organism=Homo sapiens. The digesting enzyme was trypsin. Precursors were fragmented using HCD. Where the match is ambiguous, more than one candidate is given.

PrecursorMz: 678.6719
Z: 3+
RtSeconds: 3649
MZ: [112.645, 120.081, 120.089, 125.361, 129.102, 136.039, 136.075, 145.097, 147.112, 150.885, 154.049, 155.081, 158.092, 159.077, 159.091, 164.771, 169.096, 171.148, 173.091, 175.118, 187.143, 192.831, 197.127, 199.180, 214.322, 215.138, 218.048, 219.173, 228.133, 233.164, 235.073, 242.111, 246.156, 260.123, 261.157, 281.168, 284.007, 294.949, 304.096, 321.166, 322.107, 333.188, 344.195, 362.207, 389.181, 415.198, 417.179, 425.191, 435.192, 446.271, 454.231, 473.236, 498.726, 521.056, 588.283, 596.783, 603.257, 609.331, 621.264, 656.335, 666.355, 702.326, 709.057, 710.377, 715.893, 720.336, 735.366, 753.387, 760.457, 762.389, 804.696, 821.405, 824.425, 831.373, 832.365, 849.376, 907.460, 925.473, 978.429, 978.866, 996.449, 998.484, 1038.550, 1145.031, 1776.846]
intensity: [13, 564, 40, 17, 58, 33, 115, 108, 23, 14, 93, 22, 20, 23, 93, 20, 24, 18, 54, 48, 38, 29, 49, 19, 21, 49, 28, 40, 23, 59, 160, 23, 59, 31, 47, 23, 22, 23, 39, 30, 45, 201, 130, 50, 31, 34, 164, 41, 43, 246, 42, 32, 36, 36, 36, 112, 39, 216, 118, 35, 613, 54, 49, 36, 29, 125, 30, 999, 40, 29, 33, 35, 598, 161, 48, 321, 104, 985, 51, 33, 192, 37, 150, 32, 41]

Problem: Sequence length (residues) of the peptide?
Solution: 18 amino acid residues.

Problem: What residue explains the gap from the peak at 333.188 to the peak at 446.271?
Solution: The separation is 113.083, consistent with leucine or isoleucine (L/I) at residue mass 113.084.

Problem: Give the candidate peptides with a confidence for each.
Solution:
  SM[+15.9949]SLWVEFITASGYLSAR (0.99)

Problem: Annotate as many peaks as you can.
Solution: 120.081 (immonium F), 136.075 (immonium Y), 145.097 (internal-TA-CO), 155.081 (internal-TA-H2O), 158.092 (y1-NH3), 159.077 (internal-AS), 159.091 (immonium W), 173.091 (internal-TA), 175.118 (y1), 187.143 (internal-IT-CO), 197.127 (internal-IT-H2O), 215.138 (internal-IT), 233.164 (internal-FI-CO), 235.073 (b2), 242.111 (internal-TAS-H2O), 246.156 (y2), 260.123 (internal-TAS), 261.157 (internal-FI), 304.096 (b3-H2O), 322.107 (b3), 333.188 (y3), 344.195 (internal-FIT-H2O), 362.207 (internal-FIT), 415.198 (internal-WVE), 417.179 (b4-H2O), 435.192 (b4), 446.271 (y4), 454.231 (y9-H2O^2), 603.257 (b5-H2O), 609.331 (y5), 621.264 (b5), 656.335 (b6-CH4SO), 666.355 (y6), 702.326 (b6-H2O), 720.336 (b6), 735.366 (y7-H2O), 753.387 (y7), 824.425 (y8), 831.373 (b7-H2O), 849.376 (b7), 907.460 (y9-H2O), 925.473 (y9), 978.429 (b8-H2O), 996.449 (b8), 1038.550 (y10)